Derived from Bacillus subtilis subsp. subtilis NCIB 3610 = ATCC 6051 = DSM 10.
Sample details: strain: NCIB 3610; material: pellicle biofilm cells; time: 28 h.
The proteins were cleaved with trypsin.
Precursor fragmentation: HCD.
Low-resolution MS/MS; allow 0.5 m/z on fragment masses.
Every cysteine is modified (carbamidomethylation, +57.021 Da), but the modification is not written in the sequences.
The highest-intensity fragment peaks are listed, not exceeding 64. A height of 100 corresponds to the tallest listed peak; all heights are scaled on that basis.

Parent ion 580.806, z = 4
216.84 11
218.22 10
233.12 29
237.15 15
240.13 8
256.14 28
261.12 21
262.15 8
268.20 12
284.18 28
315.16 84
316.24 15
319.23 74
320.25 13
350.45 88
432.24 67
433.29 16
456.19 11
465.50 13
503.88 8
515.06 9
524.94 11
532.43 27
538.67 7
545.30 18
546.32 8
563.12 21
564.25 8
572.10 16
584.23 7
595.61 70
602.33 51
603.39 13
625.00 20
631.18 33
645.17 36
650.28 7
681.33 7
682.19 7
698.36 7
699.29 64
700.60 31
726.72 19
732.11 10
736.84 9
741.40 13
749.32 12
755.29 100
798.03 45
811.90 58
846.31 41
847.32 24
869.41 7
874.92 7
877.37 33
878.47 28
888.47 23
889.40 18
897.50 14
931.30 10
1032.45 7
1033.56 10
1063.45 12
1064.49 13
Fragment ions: 262.15 [y2+] | 319.23 [y3+] | 432.24 [y4+] | 216.84 [y4++] | 545.30 [y5+] | 602.33 [y6+] | 699.29 [y7+] | 350.45 [y7++] | 869.41 [y9+] | 1032.45 [y10+] | 261.12 [b2+] | 595.61 [b10++] | 645.17 [b11++] | 755.29 [b13++] | 503.88 [b13+++] | 888.47 [b16++] | 681.33 [y7-H2O+] | 1064.49 [b20-H2O++] | 233.12 [a2+] | 433.29 [y4+ 13C] | 546.32 [y5+ 13C] | 603.39 [y6+ 13C]
Ranking:
1. IFITHMHGDHVYGLPGLLGSR | 99%
Mods: none
Formula: C106H162N30O27S
Calculated mass: 2319.1946 Da
Explained intensity: 48%
Cleavages seen: 11 of 20
Protein match: Ribonuclease Z (rnz, P54548)
Protein positions: 59-79
Measured neutral mass: 2319.195 Da
Order not shown by the fragments: I1-F2, I3-H10, S20-R21